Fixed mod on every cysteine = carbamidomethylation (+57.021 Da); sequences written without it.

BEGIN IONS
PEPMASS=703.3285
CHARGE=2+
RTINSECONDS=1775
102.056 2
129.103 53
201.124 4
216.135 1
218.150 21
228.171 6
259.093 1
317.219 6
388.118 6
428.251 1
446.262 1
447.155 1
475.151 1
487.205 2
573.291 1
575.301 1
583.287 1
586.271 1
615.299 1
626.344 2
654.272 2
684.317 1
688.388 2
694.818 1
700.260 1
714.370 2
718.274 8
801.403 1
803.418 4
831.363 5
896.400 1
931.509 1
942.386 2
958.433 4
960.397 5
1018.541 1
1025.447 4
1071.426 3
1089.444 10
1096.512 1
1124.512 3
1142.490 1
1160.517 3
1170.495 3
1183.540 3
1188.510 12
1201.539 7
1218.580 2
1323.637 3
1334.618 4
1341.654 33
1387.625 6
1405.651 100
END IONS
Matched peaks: 102.056 [imm E] | 201.124 [y2-NH3] | 218.150 [y2] | 317.219 [y3] | 388.118 [b3] | 428.251 [y4-H2O] | 446.262 [y4] | 447.155 [a4] | 475.151 [b4] | 487.205 [int. DLEE] | 575.301 [y5] | 583.287 [y10 2+] | 654.272 [b6-CH4SO] | 688.388 [y6] | 694.818 [precursor-NH3 2+] | 700.260 [b6-H2O] | 718.274 [b6] | 803.418 [y7] | 831.363 [b7] | 896.400 [b8-CH4SO] | 931.509 [y8] | 942.386 [b8-H2O] | 960.397 [b8] | 1018.541 [y9] | 1025.447 [b9-CH4SO] | 1071.426 [b9-H2O] | 1089.444 [b9] | 1124.512 [b10-CH4SO] | 1160.517 [a10] | 1170.495 [b10-H2O] | 1188.510 [b10] | 1405.651 [precursor]
Matches:
#1 (pyro)-QEM(ox)SKDLEEVKA 99%
Formula: C58H96N14O24S
Calculated monoisotopic mass: 1404.6443 Da
Error: -1.3 ppm
Bonds covered: 9 of 11
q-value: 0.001
Source protein: Apolipoprotein A-I (APOA1, P02647)
Residues: 108-119
Protein's organism: Homo sapiens
Neutral mass: 1404.642 Da
Residues the ladder does not order: Q1-E2, K11-A12

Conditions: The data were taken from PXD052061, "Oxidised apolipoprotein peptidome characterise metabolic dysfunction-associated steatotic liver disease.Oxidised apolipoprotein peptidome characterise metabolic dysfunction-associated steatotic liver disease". The sample was obtained from Homo sapiens. Conditions of this sample: material: serum. The peptides were measured without protease digestion. These spectra were measured on Q Exactive.